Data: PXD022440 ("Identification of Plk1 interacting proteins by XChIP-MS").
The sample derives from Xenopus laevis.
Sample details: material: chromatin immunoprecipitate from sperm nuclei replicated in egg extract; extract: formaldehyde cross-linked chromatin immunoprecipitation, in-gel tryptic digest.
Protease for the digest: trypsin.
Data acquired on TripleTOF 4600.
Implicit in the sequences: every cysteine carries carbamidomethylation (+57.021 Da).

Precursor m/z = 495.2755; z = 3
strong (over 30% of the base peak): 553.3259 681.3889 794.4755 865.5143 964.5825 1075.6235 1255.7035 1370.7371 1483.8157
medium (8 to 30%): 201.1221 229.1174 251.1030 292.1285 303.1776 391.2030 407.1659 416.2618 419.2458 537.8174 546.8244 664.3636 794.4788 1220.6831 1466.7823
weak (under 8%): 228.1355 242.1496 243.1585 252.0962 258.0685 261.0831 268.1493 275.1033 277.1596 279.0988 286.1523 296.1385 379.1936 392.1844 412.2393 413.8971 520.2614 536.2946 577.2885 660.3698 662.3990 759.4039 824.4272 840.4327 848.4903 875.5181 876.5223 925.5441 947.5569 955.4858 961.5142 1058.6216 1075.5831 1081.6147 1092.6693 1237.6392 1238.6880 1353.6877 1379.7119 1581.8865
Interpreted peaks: 201.1221 a2 | 228.1355 internal QV | 229.1174 b2 | 251.1030 internal DY-CO | 277.1596 y4^2 | 279.0988 internal DY | 286.1523 y2-NH3 | 303.1776 y2 | 391.2030 internal YQV | 392.1844 b3 | 416.2618 y3 | 536.2946 y4-NH3 | 546.8244 y9^2 | 553.3259 y4 | 664.3636 y5-NH3 | 681.3889 y5 | 794.4755 y6 | 848.4903 y7-NH3 | 865.5143 y7 | 947.5569 y8-NH3 | 964.5825 y8 | 1075.6235 y9-NH3 | 1238.6880 y10-NH3 | 1255.7035 y10 | 1353.6877 y11-NH3 | 1370.7371 y11 | 1483.8157 p
Shortlist:
#1 LDYQVALQHLQR (prob. 99%)
PTMs: none
Precursor error: +7.0 ppm
Share of listed intensity explained: 80%
Bonds covered: 10 of 11
Neutral mass: 1482.805 Da